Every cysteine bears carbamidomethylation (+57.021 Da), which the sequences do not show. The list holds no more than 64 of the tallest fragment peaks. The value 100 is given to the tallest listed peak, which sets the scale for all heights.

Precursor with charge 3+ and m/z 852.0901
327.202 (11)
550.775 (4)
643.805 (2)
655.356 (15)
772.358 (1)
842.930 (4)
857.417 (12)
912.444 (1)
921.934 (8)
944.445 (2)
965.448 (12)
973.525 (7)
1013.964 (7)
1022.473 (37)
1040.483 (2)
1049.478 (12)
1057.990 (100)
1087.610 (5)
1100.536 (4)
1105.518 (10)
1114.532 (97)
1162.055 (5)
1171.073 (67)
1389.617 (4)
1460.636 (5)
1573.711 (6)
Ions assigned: y(5) = 655.356, y(7) = 857.417, y(8) = 944.445, y(9)^2 = 550.775, y(11)^2 = 643.805, y(13)^2 = 772.358, y(16)^2 = 921.934, y(17)^2 = 965.448, y(18)^2 = 1022.473, y(19)^2 = 1057.990, y(20)^2 = 1114.532, y(21)^2 = 1171.073, b(3) = 327.202, y(18)-NH3^2 = 1013.964, y(19)-NH3^2 = 1049.478, y(20)-H2O^2 = 1105.518
Possible sequences:
* NVIIANSEGIQEADRSSDGFYIR | 0.99
Modified residues: none | Elemental formula: C109H172N32O39 | Theoretical neutral mass: 2553.2459 Da | Precursor error: +1.0 ppm

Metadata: Sample organism: Arabidopsis thaliana. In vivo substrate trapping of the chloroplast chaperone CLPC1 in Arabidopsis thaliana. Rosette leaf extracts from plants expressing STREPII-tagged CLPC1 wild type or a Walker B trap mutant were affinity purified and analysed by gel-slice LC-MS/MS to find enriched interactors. Recorded for this sample: material: rosette leaf, StrepTactin affinity eluate. Proteins were digested with trypsin. The instrument in this experiment was Q Exactive.